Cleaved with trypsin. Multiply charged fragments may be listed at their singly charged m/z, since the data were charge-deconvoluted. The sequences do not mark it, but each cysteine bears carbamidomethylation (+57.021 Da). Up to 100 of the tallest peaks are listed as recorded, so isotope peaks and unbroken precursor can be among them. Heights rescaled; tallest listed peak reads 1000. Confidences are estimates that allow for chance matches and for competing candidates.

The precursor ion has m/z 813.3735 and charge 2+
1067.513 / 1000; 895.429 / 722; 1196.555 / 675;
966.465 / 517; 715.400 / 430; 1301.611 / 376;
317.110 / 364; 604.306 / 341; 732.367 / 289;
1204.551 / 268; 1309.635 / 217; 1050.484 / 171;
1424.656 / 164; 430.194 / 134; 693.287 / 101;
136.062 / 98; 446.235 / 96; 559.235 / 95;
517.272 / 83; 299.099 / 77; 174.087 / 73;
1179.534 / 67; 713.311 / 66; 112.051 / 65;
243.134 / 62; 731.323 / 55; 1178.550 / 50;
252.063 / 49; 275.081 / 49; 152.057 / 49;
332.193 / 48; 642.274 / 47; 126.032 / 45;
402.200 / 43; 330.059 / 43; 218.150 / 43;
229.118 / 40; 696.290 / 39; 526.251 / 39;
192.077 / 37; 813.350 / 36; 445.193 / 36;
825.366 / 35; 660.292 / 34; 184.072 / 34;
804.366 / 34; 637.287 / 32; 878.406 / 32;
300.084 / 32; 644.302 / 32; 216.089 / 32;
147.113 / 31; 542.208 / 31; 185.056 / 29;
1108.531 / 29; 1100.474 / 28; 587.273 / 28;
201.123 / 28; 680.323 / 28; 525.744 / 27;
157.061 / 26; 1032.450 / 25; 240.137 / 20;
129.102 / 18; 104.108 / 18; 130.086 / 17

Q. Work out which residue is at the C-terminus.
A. Lysine, symbol K.

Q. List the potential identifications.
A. NSDLETAYQSANNAK (confidence 99%)

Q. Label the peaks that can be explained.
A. 129.102 = y1-H2O, 130.086 = y1-NH3, 147.113 = y1, 174.087 = a2, 184.072 = b2-H2O, 185.056 = b2-NH3, 201.123 = y2-NH3, 218.150 = y2, 229.118 = int DL, 243.134 = int LE, 299.099 = b3-H2O, 300.084 = b3-NH3, 317.110 = b3, 332.193 = y3, 402.200 = a4, 430.194 = b4, 445.193 = int SDLE, 446.235 = y4, 517.272 = y5, 525.744 = y10-NH3++, 542.208 = b5-NH3, 559.235 = b5, 587.273 = y6-NH3, 604.306 = y6, 642.274 = b6-H2O, 660.292 = b6, 713.311 = b7-H2O, 731.323 = b7, 732.367 = y7, 804.366 = p-H2O++, 878.406 = y8-NH3, 895.429 = y8, 966.465 = y9, 1050.484 = y10-NH3, 1067.513 = y10, 1178.550 = y11-H2O, 1179.534 = y11-NH3, 1196.555 = y11, 1309.635 = y12, 1424.656 = y13

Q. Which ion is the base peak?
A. The identity of the m/z 1067.513 peak is y10: the last 10 residues (TAYQSANNAK), charge 1+.

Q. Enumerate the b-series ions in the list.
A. b3, b4, b5, b6 and b7.

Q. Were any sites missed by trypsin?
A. It has none.